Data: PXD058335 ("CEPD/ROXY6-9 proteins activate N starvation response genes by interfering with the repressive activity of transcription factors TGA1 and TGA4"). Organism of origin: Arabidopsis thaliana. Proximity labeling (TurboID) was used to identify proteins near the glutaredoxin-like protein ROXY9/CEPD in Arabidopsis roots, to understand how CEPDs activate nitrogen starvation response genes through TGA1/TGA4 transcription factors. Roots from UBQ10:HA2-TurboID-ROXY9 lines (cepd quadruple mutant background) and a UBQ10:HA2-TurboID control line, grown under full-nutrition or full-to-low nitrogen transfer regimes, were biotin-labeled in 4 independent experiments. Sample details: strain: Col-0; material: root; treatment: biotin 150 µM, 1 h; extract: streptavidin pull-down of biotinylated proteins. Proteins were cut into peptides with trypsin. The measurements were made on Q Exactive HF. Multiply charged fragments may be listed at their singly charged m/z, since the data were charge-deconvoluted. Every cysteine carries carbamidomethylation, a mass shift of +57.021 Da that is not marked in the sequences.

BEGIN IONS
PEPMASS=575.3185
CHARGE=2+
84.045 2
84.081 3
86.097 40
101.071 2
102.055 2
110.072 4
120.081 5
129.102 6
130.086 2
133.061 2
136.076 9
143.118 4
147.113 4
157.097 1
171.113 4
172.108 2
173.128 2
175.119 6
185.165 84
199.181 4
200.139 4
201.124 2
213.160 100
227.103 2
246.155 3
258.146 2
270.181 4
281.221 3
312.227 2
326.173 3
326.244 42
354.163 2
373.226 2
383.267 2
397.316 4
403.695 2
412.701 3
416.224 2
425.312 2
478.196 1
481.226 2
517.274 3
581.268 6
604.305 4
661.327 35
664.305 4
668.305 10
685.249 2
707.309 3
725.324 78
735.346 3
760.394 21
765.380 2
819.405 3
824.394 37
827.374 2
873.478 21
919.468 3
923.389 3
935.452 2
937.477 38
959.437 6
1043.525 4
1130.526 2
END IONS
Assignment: LVLVGSTGTM[Oxidation]R
Match probability: 99%
Other contenders: n/a
Modifications: oxidation on M10
Elemental formula: C48H88N14O16S
Calculated mass: 1148.6223 Da
Error: +0.1 ppm
Share of listed intensity explained: 84%
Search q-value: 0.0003
Measured neutral mass: 1148.622 Da
Fragment annotation:
Imm-L/I 86.097
int. VG-CO 129.102
int. VG 157.097
y(1) 175.119
a(2) 185.165
b(2) 213.160
int. LVG 270.181
int. VLV 312.227
b(3) 326.244
y(7)-H2O^2+ 354.163
a(4) 397.316
y(8)-H2O^2+ 403.695
y(8)^2+ 412.701
y(4)-CH4SO 416.224
b(4) 425.312
y(5)-CH4SO 517.274
y(5) 581.268
y(6)-CH4SO 604.305
y(7)-CH4SO 661.327
y(6) 668.305
y(7)-H2O 707.309
y(7) 725.324
y(8)-CH4SO 760.394
y(8) 824.394
y(9)-CH4SO 873.478
y(9)-H2O 919.468
y(9) 937.477